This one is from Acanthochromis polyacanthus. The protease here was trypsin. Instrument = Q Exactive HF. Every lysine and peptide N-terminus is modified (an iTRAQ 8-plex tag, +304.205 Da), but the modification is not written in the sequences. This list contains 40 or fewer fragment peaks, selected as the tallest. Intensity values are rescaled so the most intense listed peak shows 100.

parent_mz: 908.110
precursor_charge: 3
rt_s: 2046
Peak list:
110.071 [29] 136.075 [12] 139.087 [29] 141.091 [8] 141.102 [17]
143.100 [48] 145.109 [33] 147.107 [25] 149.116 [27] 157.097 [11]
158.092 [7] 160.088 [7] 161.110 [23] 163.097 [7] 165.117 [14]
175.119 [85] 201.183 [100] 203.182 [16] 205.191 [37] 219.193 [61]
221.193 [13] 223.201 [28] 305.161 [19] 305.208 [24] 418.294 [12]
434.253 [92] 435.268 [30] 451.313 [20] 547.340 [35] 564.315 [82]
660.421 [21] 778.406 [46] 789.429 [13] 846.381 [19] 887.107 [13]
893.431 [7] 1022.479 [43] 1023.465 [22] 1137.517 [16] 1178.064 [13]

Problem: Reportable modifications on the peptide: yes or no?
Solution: Yes. The peptide carries the following: oxidation on M6.

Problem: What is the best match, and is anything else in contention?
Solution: ELLTTM(+15.99)GDRFTDEDVDELFR (confidence 99%)

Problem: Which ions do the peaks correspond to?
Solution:
y1-NH3: 158.092
y1: 175.119
y2-NH3: 305.161
b1: 434.253
y3: 435.268
b2: 547.340
y4: 564.315
b3: 660.421
y6: 778.406
y7: 893.431
y8: 1022.479
y9: 1137.517